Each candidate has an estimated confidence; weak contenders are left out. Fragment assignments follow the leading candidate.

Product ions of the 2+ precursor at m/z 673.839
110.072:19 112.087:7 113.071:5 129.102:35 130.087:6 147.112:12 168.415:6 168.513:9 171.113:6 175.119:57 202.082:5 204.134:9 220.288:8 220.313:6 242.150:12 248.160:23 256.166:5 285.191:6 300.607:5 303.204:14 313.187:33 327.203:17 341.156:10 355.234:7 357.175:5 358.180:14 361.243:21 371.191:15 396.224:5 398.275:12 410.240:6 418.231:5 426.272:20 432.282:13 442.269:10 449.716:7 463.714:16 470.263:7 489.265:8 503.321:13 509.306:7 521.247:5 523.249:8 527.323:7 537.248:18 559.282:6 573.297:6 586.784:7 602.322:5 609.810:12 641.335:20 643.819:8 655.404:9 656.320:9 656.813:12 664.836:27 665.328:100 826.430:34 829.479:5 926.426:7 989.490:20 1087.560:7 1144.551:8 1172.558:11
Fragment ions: {"y1 +R": 175.12, "y7": 826.43, "y8 +Y": 989.49, "y9^2 +R": 573.30, "b2 +NS": 202.08, "b3 +R": 358.18, "b4 +Y": 521.25, "b8": 926.43, "b8^2": 463.71, "b9^2 +F": 537.25, "b10 +V": 1172.56, "b10^2": 586.78, "b3-NH3": 341.16, "p-H2O^2": 664.84, "p-NH3^2": 665.33, "immonium H": 110.07, "immonium R-NH3": 112.09}
Peptide matches:
- NSRYPNGHFVR | 0.99
Calculated monoisotopic mass: 1345.6640 Da | Bond coverage: 6 of 10 | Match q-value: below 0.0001 | Protein: Exosome complex exonuclease RRP44 (DIS3, Q9Y2L1) | Species: Homo sapiens | Observed mass: 1345.663 Da | Residues the ladder does not order: N1-S2, P5-H8

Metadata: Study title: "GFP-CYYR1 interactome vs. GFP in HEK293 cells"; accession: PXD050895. The sample under study is from Homo sapiens. Sample conditions: strain: HEK293; material: cell lysate; extract: GFP-Trap affinity pull-down. Proteolysis: trypsin. The measurements used Q Exactive HF-X as the mass spectrometer and HCD for fragmentation.